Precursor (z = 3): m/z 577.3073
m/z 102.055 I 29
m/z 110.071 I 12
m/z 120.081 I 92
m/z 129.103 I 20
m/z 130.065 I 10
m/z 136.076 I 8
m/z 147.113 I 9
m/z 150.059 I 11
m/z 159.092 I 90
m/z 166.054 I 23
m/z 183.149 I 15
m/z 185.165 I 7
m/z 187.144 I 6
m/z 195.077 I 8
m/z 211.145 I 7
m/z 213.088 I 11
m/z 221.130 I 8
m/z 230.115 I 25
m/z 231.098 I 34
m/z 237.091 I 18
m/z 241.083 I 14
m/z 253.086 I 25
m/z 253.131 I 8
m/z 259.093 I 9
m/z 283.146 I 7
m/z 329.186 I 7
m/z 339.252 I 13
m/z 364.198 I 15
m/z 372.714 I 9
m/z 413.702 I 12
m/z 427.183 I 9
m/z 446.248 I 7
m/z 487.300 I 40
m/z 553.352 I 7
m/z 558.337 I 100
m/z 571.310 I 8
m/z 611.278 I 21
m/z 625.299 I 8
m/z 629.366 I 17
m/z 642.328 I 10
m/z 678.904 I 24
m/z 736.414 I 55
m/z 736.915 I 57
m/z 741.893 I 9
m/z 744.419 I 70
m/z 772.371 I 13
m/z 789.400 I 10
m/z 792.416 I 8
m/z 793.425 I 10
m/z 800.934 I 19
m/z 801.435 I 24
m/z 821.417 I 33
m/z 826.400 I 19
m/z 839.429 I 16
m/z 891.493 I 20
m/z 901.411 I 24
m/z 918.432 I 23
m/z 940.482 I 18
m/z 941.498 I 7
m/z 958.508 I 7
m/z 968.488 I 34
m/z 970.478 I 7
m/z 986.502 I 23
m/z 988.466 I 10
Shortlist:
1. EEDVRPIFWASRPK (0.99)
Monoisotopic mass: 1728.8948 Da
Explained intensity: 70%
Bond coverage: 9 of 13
From protein: Methylenetetrahydrofolate reductase (NADPH) (MTHFR, P42898)
Protein's organism: Homo sapiens
Observed mass: 1728.900 Da
Residues whose order the peaks leave open: R5-I7, S11-P13
Peak assignments: [(147.113, "y(1)"), (487.300, "y(4)"), (558.337, "y(5)"), (744.419, "y(6)"), (372.714, "y(6)(2+)"), (891.493, "y(7)"), (446.248, "y(7)(2+)"), (629.366, "y(10)(2+)"), (678.904, "y(11)(2+)"), (736.414, "y(12)(2+)"), (800.934, "y(13)(2+)"), (259.093, "b(2)"), (839.429, "b(7)"), (986.502, "b(8)"), (792.416, "b(13)(2+)"), (129.103, "y(1)-H2O"), (364.198, "y(6)-NH3(2+)"), (241.083, "b(2)-H2O"), (611.278, "b(5)-H2O"), (821.417, "b(7)-H2O"), (968.488, "b(8)-H2O"), (102.055, "a(1)"), (231.098, "a(2)"), (958.508, "a(8)"), (571.310, "precursor-H2O(3+)"), (183.149, "internal-PI-CO"), (211.145, "internal-PI"), (120.081, "Imm-F"), (159.092, "Imm-W"), (736.915, "y(12)(2+) M+1"), (801.435, "y(13)(2+) M+1")]

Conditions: Species sampled: Homo sapiens. The proteins underwent trypsin digestion. MS2 fragmentation method: HCD.